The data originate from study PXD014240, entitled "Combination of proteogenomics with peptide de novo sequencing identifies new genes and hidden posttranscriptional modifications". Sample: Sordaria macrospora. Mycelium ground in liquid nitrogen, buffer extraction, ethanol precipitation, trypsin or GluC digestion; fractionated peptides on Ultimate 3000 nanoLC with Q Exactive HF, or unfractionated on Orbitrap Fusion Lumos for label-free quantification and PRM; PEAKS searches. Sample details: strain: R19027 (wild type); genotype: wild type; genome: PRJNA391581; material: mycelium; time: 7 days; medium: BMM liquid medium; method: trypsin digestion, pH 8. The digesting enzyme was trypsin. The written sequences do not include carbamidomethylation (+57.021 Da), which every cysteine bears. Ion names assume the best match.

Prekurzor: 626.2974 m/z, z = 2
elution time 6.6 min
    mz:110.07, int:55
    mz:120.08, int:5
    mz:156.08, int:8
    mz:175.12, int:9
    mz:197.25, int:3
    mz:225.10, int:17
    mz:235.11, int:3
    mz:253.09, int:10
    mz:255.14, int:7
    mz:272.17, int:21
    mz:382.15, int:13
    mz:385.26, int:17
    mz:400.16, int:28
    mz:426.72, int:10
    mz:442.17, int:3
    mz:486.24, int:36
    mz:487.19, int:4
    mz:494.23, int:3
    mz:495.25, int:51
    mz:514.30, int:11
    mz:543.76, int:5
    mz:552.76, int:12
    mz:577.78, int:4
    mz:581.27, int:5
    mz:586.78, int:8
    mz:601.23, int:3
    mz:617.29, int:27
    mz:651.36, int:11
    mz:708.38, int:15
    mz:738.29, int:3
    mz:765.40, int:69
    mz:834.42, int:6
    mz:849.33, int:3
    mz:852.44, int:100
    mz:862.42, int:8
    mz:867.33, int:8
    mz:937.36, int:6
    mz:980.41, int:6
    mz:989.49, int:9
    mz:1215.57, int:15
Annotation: y1 +R at 175.12 | y2 +P at 272.17 | y3 +L at 385.26 | y4 +E at 514.30 | y5 +H at 651.36 | y6 +G at 708.38 | y7 +G at 765.40 | y8 +S at 852.44 | y8++ at 426.72 | y9 +H at 989.49 | y9++ at 495.25 | y10++ +D at 552.76 | b3 +FDH at 400.16 | b4 +S at 487.19 | b6 +GG at 601.23 | b7 +H at 738.29 | b8 +E at 867.33 | b9 +L at 980.41 | y2-NH3 at 255.14 | y8-H2O at 834.42 | y9-H2O++ at 486.24 | y10-H2O++ at 543.76 | b3-H2O at 382.15 | b8-H2O at 849.33 | a2 at 235.11 | parent-H2O++ at 617.29 | internal-HS at 225.10 | internal-DH at 253.09 | imm. H at 110.07 | imm. F at 120.08
Shortlist: {"FDHSGGHELPR": "almost certain"}
PTMs: none | Matched intensity: 90% | Bond coverage: 10 of 10 | Protein: Serine hydrolase domain-containing protein (SMACR_03778, A0A8S8ZE55) | Residues whose order the peaks leave open: none